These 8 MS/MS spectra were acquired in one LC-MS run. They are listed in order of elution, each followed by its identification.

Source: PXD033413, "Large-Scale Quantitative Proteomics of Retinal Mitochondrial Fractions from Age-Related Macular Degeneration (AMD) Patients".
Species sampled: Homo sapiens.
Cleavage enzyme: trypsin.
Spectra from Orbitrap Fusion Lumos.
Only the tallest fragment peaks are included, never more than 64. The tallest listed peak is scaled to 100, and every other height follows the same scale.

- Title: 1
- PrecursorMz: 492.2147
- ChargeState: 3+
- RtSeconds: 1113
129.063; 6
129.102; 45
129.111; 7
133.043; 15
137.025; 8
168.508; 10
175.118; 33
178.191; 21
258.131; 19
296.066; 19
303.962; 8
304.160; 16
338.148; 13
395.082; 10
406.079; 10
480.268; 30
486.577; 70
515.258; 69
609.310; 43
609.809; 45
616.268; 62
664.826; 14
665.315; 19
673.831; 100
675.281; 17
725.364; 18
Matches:
* RQSEDPSC[Carbamidomethyl]PNER: 90%
Elemental formula: C56H91N21O24S; From protein: Anoctamin-6 (ANO6, Q4KMQ2); Order not fixed by the main ion series: R1-D5, P6-S7, P9-N10
Marked peaks: y1 175.12; y2 304.16; y4 515.26; y4^2 258.13; y5 675.28; y5^2 338.15; b5 616.27; C(cam) immonium 133.04

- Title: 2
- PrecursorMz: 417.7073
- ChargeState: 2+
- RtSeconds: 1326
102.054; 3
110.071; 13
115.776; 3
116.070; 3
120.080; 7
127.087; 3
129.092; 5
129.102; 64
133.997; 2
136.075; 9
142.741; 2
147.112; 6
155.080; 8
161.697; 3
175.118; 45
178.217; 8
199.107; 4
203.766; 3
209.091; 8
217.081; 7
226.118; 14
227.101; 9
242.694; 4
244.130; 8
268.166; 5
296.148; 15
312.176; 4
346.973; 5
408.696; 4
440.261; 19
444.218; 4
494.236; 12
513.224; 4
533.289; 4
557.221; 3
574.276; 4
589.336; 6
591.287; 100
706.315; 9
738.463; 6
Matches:
* KDPGFDR: 99%
Elemental formula: C36H55N11O12; From protein: Phosphatidylinositol 4-kinase type 2-alpha (PI4K2A, Q9BTU6); Order not fixed by the main ion series: G4-D6
Marked peaks: y1 175.12; y4 494.24; y5 591.29; y5^2 296.15; y6 706.32; b2 244.13; b2-H2O 226.12; b2-NH3 227.10; internal-PG-CO 127.09; internal-PG 155.08; F immonium 120.08

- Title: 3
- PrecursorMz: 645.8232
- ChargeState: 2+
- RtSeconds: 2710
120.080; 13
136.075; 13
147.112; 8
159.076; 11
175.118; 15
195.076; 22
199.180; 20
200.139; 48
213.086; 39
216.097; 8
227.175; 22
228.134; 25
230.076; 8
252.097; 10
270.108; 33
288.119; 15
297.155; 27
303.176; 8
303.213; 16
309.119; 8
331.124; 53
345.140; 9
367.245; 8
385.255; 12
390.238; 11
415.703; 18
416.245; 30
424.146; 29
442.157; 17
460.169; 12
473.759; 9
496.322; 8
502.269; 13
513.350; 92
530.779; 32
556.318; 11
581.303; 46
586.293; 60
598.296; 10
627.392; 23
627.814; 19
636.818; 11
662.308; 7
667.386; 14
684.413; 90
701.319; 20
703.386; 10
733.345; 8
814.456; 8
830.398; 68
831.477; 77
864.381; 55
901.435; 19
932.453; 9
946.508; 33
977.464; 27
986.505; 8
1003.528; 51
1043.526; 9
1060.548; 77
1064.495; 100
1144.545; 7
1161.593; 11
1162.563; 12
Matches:
* [Acetyl]-STGGDFGNPLRK: 99%
Elemental formula: C55H87N17O19; From protein: Ras-related protein Rab-6A (RAB6A, P20340); Order not fixed by the main ion series: P9-L10
Marked peaks: y1 147.11; y2 303.21; y4 513.35; y5 627.39; y6 684.41; y7 831.48; y7^2 416.25; y8 946.51; y8^2 473.76; y9 1003.53; y9^2 502.27; y10 1060.55; y10^2 530.78; y11 1161.59; y11^2 581.30; b3 288.12; b4 345.14; b5 460.17; b11 1144.55; y4-NH3 496.32; y6-NH3 667.39; y7-NH3 814.46; y9-NH3 986.51; y10-NH3 1043.53; b2-H2O 213.09; b3-H2O 270.11; b5-H2O 442.16; precursor-H2O^2 636.82; internal-TG 159.08; internal-TGG 216.10; internal-GGD 230.08; internal-TGGD 331.12; internal-PLR 367.25; F immonium 120.08
Likely co-fragmented peptide: NLSIYDGPEQR (2+), giving y1 175.12; b2 228.13; y2 303.18; y5 586.29; y6 701.32; y7 864.38; y8 977.46; y9 1064.50

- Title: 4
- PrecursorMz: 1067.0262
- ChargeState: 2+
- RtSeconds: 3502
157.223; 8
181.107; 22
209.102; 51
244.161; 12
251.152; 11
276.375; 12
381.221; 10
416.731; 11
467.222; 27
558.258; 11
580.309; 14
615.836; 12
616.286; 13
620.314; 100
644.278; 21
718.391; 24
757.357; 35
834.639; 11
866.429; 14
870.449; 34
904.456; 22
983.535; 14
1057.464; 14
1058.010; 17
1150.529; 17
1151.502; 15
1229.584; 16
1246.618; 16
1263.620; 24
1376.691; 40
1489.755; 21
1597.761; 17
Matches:
* HATGNYIIIMDADLSHHPK: 99%
Elemental formula: C94H145N27O28S; From protein: Dolichol-phosphate mannosyltransferase subunit 1 (DPM1, O60762); Order not fixed by the main ion series: H1-A2, T3-Y6, M10-D11, A12-D13, L14-H16, P18-K19
Marked peaks: y2 244.16; y3 381.22; y6 718.39; y8 904.46; y10 1150.53; y11 1263.62; y12 1376.69; y13 1489.76; b2 209.10; b6 644.28; b7 757.36; b8 870.45; b9 983.54; b11 1229.58; b15-H2O 1597.76; a2 181.11; precursor-H2O^2 1058.01

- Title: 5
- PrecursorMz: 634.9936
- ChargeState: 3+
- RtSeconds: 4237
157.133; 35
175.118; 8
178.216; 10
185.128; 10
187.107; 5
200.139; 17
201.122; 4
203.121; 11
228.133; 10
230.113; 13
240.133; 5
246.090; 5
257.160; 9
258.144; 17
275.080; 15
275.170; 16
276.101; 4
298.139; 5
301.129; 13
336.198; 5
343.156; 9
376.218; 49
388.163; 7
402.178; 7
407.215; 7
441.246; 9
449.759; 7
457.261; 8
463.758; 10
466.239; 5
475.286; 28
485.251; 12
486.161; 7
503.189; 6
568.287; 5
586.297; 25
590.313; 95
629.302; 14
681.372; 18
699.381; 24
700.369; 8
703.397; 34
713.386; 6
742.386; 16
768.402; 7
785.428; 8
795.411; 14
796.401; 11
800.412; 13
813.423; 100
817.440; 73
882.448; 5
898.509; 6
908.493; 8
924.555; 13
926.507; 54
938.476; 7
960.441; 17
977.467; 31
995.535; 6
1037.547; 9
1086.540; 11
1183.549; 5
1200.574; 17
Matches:
* AIYHTLNLC[Carbamidomethyl]NIDVTQK: 99%
Elemental formula: C83H135N23O26S; From protein: V-type proton ATPase 116 kDa subunit a 1 (ATP6V0A1, Q93050); Order not fixed by the main ion series: A1-I2, Y3-H4, Q15-K16
Marked peaks: y2 275.17; y3 376.22; y4 475.29; y5 590.31; y6 703.40; y7 817.44; y8 977.47; b2 185.13; b4 485.25; b5 586.30; b6 699.38; b7 813.42; b7^2 407.22; b8 926.51; b8^2 463.76; b9 1086.54; b10 1200.57; y2-H2O 257.16; y2-NH3 258.14; y7-NH3 800.41; y8-NH3 960.44; b5-H2O 568.29; b6-H2O 681.37; b7-H2O 795.41; b7-NH3 796.40; b8-H2O 908.49; b10-NH3 1183.55; a2 157.13; a7 785.43; a8 898.51; internal-LN-CO 200.14; internal-VT 201.12; internal-LN 228.13; internal-TQ 230.11; internal-C[Carbamidomethyl]N 275.08; internal-YH 301.13; internal-NLC[Carbamidomethyl] 388.16; internal-YHT 402.18; internal-HTLN 466.24; internal-C[Carbamidomethyl]NID 503.19

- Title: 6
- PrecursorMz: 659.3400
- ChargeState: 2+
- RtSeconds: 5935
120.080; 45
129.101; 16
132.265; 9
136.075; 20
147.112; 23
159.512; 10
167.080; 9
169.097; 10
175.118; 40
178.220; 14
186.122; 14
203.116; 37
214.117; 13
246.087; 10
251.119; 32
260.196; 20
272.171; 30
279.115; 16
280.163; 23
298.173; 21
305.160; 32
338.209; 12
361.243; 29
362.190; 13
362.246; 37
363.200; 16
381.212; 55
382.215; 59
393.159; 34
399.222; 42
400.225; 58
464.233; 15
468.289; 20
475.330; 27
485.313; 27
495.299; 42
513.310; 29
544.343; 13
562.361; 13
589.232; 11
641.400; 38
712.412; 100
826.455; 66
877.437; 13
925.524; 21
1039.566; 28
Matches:
* FMNVNPFPVPR: 99%
Elemental formula: C62H92N16O14S; From protein: Evolutionarily conserved signaling intermediate in Toll pathway, mitochondrial (ECSIT, Q9BQ95); Order not fixed by the main ion series: F1-M2, P6-F7, P8-V9
Marked peaks: y1 175.12; y2 272.17; y4 468.29; y6 712.41; y7 826.46; y8 925.52; y9 1039.57; b2 279.12; b3 393.16; a2 251.12; F immonium 120.08

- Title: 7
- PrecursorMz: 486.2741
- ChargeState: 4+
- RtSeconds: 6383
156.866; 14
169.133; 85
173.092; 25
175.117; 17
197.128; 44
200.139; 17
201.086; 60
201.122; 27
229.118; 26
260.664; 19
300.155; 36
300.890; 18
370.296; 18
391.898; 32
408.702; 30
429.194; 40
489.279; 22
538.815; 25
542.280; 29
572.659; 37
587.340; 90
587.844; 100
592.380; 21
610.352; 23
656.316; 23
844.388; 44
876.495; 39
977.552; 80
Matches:
* AEVEINIPVTFHGLFKK: 99%
Elemental formula: C92H144N22O24; From protein: Retinoid isomerohydrolase (RPE65, Q16518); Order not fixed by the main ion series: A1-E2, F11-H12, G13-K17
Marked peaks: y5 592.38; y7 876.50; y8 977.55; y8^2 489.28; y9^2 538.82; y10^2 587.34; y10^3 391.90; b2 201.09; b3 300.16; b4 429.19; b5 542.28; b6 656.32; a2 173.09; internal-PV-CO 169.13; internal-PV 197.13; internal-VT 201.12; internal-EV 229.12; y10^2 iso1 587.84

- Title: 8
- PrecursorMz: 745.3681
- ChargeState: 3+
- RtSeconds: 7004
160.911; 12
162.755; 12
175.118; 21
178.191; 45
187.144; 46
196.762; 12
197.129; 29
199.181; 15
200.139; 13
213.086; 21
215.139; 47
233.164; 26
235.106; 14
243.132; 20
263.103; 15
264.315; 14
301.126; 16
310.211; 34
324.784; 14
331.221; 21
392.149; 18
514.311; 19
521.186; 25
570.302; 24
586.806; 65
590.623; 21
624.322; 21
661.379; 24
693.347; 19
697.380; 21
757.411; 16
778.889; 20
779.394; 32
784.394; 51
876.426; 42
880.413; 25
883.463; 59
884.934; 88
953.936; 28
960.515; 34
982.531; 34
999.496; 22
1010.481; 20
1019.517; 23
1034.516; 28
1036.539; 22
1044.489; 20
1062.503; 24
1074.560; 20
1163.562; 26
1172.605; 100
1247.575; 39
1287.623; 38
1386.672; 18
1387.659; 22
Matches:
* LTIFDEEVDPDEGLFGPGRK: 90%
Elemental formula: C100H152N24O34; From protein: HCLS1-binding protein 3 (HS1BP3, Q53T59); Order not fixed by the main ion series: L1-T2, D5-V8, P10-D11, E12-L14, G16-R19
Marked peaks: y5 514.31; y6 661.38; y9 960.52; y11 1172.61; y11^2 586.81; y12 1287.62; y16^2 880.41; y17^2 953.94; y18^2 1010.48; b2 215.14; b9 1062.50; b19^2 1044.49; b2-H2O 197.13; b3-H2O 310.21; a2 187.14; internal-FDEE 521.19